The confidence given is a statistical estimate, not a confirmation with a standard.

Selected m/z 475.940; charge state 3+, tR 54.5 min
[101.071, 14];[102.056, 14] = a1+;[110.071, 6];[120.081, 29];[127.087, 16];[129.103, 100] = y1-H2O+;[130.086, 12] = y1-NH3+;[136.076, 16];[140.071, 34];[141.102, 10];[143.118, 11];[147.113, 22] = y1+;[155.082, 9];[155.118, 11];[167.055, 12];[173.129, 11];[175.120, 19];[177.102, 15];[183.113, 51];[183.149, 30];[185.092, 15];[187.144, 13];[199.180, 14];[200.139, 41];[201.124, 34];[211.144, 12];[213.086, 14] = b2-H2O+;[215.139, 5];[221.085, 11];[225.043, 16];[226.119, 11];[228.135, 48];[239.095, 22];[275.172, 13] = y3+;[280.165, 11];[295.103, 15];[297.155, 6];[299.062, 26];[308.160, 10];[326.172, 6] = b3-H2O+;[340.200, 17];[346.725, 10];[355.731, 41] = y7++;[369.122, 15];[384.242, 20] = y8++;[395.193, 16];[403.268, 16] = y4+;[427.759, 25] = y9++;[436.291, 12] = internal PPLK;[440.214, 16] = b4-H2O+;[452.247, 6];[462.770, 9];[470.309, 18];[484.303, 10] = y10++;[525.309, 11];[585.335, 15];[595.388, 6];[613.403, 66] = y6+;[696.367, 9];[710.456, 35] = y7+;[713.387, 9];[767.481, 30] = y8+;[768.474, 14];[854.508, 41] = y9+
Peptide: ETLNISGPPLKAGK picked at isotope +1 (fairly confident)
Mods: none
Formula: C63H109N17O20
Calculated mass: 1423.8035 Da
Matched intensity: 39%
Source protein: Cytosol aminopeptidase (LAP3, P28838)
Measured neutral mass: 1424.798 Da (M+1 peak)
Order not shown by the fragments: E1-N4, P9-L10, A12-G13

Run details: organism=Homo sapiens. Sample details: material: peripheral blood mononuclear cells; treatment: inflammatory stimulation plus dexamethasone; extract: cytoplasmic proteins. The sample was digested using trypsin. The data were collected using HCD fragmentation.